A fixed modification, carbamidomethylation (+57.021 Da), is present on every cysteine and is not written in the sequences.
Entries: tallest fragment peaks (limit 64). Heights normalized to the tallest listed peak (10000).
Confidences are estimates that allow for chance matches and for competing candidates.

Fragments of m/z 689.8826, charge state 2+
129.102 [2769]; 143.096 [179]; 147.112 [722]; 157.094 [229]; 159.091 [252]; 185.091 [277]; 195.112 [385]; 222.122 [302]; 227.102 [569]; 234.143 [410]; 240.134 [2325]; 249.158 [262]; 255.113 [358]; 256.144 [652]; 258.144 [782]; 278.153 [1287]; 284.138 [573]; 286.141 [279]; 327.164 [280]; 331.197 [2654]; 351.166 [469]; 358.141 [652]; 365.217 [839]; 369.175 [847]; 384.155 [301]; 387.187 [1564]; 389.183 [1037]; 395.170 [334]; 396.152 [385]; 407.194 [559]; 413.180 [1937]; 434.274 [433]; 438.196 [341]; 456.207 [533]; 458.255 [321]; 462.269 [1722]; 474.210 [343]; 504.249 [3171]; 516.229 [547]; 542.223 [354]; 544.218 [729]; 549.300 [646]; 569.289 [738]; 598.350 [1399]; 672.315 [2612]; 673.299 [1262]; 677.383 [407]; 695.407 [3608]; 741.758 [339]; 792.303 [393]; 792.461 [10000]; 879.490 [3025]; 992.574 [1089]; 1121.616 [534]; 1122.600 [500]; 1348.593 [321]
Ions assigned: y1 +K (147.112) | y2 +S (234.143) | y3 +P (331.197) | y6 +PGL (598.350) | y7 +P (695.407) | y8 +P (792.461) | y9 +S (879.490) | y10 +L (992.574) | y11 +E (1121.616) | b2 +EK (258.144) | b3 +E (387.187) | y1-H2O (129.102) | b2-H2O (240.134) | b3-H2O (369.175) | b5-H2O (569.289) | SP internal (185.091) | PP internal (195.112) | PPGL internal (365.217) | PPPGL internal (462.269) | PPGLPS internal (549.300)
Matches:
#1 EKELSPPPGLPSK, probability 0.99
Modified residues: none; Mass error: +0.2 ppm; Intensity explained: 61%; Cleavages seen: 9 of 12; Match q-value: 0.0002

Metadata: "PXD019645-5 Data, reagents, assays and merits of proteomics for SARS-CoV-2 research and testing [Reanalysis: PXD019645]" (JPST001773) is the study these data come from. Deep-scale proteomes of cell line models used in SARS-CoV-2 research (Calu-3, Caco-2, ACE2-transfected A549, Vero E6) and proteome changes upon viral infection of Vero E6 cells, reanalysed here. Enzyme: trypsin. MS used: Orbitrap Fusion Lumos.